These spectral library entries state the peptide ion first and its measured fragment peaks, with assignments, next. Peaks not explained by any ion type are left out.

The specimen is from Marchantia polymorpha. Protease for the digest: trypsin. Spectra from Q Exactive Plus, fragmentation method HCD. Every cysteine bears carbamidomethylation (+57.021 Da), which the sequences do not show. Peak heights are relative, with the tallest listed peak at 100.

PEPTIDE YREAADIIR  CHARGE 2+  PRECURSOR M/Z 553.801
    112.087,5 [R-NH3 immonium]
    136.075,31 [Y immonium]
    158.092,11 [y(1)-NH3]
    175.119,72 [y(1)]
    271.176,12 [y(2)-NH3]
    288.205,5 [y(2)]
    303.145,32 [b(2)-NH3]
    320.172,9 [b(2)]
    353.659,3 [b(6)(2+)]
    401.286,80 [y(3)]
    432.191,5 [b(3)-NH3]
    449.215,5 [b(3)]
    463.757,10 [y(8)-NH3(2+)]
    472.266,6 [y(8)(2+)]
    516.313,5 [y(4)]
    544.801,7 [prec-H2O(2+)]
    545.290,23 [prec-NH3(2+)]
    587.349,8 [y(5)]
    658.388,17 [y(6)]
    706.314,100 [b(6)]
    769.418,5 [y(7)-H2O]
    787.430,36 [y(7)]
    819.398,39 [b(7)]
    904.487,12 [a(8)]
    926.511,8 [y(8)-NH3]
    932.482,22 [b(8)]
Confidence: 99%

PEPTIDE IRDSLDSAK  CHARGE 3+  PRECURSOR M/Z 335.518
    112.087,14 [R-NH3 immonium]
    129.102,92 [y(1)-H2O]
    130.086,44 [y(1)-NH3]
    147.113,100 [y(1)]
    218.150,23 [y(2)]
    253.166,14 [b(2)-NH3]
    305.182,43 [y(3)]
    357.224,22 [a(3)]
    385.219,21 [b(3)]
    402.199,18 [y(4)-H2O]
    420.208,61 [y(4)]
    444.256,42 [a(4)]
    454.240,16 [b(4)-H2O]
    472.251,97 [b(4)]
    585.333,10 [b(5)]
Confidence: 99%

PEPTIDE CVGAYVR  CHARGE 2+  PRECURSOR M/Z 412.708
    133.043,15 [a(1)]
    136.076,8 [Y immonium]
    158.092,3 [y(1)-NH3]
    175.119,18 [y(1)]
    232.111,89 [a(2)]
    257.160,5 [y(2)-NH3]
    260.106,8 [b(2)]
    274.187,3 [y(2)]
    292.129,6 [internal-GAY]
    317.127,3 [b(3)]
    403.702,5 [prec-H2O(2+)]
    437.252,7 [y(3)]
    508.288,6 [y(4)]
    548.284,2 [y(5)-NH3]
    565.309,100 [y(5)]
    664.377,9 [y(6)]
Confidence: 99%

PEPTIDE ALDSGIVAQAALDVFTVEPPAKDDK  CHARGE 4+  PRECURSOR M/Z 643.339
    101.071,14 [Q immonium]
    120.081,34 [F immonium]
    147.112,17 [y(1)]
    157.133,78 [a(2)]
    185.128,31 [b(2)]
    258.143,16 [internal-SGI]
    262.140,15 [y(2)]
    300.154,18 [b(3)]
    373.171,17 [internal-LDSG]
    444.206,24 [b(5)]
    557.291,26 [b(6)]
    623.814,22 [y(11)(2+)]
    656.357,18 [b(7)]
    673.347,22 [y(6)]
    730.860,19 [y(13)(2+)]
    770.401,100 [y(7)]
    787.399,18 [y(14)(2+)]
    822.923,16 [y(15)(2+)]
    858.433,21 [y(16)(2+)]
    881.426,29 [y(8)-H2O]
    899.440,24 [y(8)]
    998.516,23 [y(9)]
    1099.565,26 [y(10)]
    1246.619,29 [y(11)]
Confidence: 99%

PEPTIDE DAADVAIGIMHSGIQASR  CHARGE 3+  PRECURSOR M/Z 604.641
    110.071,11 [H immonium]
    143.117,9 [internal-VA-CO]
    159.076,89 [a(2)]
    171.112,8 [internal-VA]
    175.118,14 [y(1)]
    187.071,100 [b(2)]
    187.105,8 [internal-DV-CO]
    215.101,10 [internal-DV]
    242.149,17 [internal-IQ]
    258.107,26 [b(3)]
    269.106,7 [internal-MH]
    286.139,28 [internal-ADV]
    357.175,15 [internal-AADV]
    373.134,35 [b(4)]
    419.220,7 [y(8)-H2O(2+)]
    428.223,17 [y(8)(2+)]
    493.743,18 [y(9)(2+)]
    543.234,7 [b(6)]
    578.795,49 [y(11)(2+)]
    631.350,19 [y(6)]
    635.337,39 [y(12)(2+)]
    670.856,56 [y(13)(2+)]
    718.382,41 [y(7)]
    720.392,22 [y(14)(2+)]
    777.903,26 [y(15)(2+)]
    813.421,22 [y(16)(2+)]
    855.439,42 [y(8)]
    986.480,37 [y(9)]
    1156.584,34 [y(11)]
Confidence: 99%